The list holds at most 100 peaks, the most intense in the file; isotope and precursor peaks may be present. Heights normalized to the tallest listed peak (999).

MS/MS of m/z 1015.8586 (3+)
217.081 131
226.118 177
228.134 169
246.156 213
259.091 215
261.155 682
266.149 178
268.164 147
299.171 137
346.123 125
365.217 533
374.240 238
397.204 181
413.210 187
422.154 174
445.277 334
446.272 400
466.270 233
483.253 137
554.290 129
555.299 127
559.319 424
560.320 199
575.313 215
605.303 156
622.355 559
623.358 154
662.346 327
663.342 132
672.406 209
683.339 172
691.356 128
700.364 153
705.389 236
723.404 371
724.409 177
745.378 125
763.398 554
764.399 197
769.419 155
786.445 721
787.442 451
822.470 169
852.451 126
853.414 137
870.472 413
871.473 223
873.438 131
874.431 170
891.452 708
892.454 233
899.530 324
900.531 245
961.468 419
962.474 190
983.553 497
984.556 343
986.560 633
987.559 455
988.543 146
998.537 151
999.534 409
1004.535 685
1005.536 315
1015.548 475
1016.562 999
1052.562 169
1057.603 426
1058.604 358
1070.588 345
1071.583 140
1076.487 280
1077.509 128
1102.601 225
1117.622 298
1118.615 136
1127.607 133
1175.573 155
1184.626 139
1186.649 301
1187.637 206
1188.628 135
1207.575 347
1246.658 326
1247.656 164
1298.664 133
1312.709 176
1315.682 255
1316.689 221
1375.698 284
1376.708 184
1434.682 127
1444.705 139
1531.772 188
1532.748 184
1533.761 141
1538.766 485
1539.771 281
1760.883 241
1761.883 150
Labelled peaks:
246.156,y(2) +AR
446.272,y(4) +SI
575.313,y(5) +Q[+0.9840]
662.346,y(6) +S
763.398,y(7) +T
891.452,y(8) +Q
1004.535,y(9) +L
1117.622,y(10) +I
559.319,y(10) 2+
1246.658,y(11) +E
1375.698,y(12) +E
1538.766,y(13) +Y
483.253,b(5)
554.290,b(6) +A
683.339,b(7) +E
745.378,y(7)-H2O
873.438,y(8)-H2O
874.431,y(8)-NH3
853.414,b(9)-H2O
226.118,internal-PAG
228.134,internal-GLG
268.164,internal-PVA
299.171,internal-AGLG
397.204,internal-PVAE
422.154,internal-YEE
764.399,y(7) isotope
892.454,y(8) isotope
1005.536,y(9) isotope
1247.656,y(11) isotope
1376.708,y(12) isotope
1539.771,y(13) isotope
Peptide call: ASQPVAESTPAGLGAAVYEEILQTSQ[+0.9840]SIAR
Match confidence: 0.90
Modifications: deamidation on Q26; Theoretical neutral mass: 3044.5302 Da; Precursor mass error: +7.8 ppm; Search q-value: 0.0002

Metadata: Sample source (organism): Mus musculus. The sample: genotype: wild type. The digest was prepared with trypsin. Spectra were recorded on Q Exactive Plus using HCD fragmentation.